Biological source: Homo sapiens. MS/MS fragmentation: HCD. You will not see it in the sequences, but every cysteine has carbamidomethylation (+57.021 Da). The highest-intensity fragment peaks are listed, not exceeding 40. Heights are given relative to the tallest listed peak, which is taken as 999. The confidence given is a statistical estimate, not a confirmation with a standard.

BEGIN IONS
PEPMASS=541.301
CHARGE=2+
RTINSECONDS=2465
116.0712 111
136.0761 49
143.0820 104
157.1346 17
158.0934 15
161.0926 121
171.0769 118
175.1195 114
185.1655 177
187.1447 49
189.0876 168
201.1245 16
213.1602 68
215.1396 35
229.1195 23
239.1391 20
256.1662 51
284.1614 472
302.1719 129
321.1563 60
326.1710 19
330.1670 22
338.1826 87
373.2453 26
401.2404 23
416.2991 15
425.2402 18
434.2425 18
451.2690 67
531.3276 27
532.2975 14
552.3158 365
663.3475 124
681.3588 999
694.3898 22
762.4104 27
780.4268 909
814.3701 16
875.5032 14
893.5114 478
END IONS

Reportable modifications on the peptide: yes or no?
No modifications to list.

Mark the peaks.
mz,ion
175.12,y1 +R
338.18,y2 +Y
451.27,y3 +L
552.32,y4 +T
681.36,y5 +E
780.43,y6 +V
893.51,y7 +L
189.09,b2 +ST
302.17,b3 +L
401.24,b4 +V
158.09,y1-NH3
321.16,y2-NH3
434.24,y3-NH3
663.35,y5-H2O
762.41,y6-H2O
875.50,y7-H2O
171.08,b2-H2O
284.16,b3-H2O
161.09,a2
373.25,a4
532.30,precursor-H2O 2+
185.17,int(LV-CO)
187.14,int(TL-CO)
201.12,int(VE-CO)
213.16,int(LV)
215.14,int(TL)
229.12,int(VE)
330.17,int(VET)
136.08,Y immonium

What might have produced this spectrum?
- STLVETLYR 0.99

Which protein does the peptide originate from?
Serine/threonine-protein phosphatase with EF-hands 1 (PPEF1, O14829), residues 558 to 566.

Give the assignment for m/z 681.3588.
m/z 681.3588 is labelled y5, which refers to the last 5 residues (ETLYR), charge 1+.

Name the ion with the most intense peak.
m/z: 681.3588 | Ion: y5 | Description: the last 5 residues (ETLYR), charge 1+

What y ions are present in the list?
y1, y2, y3, y4, y5, y6 and y7.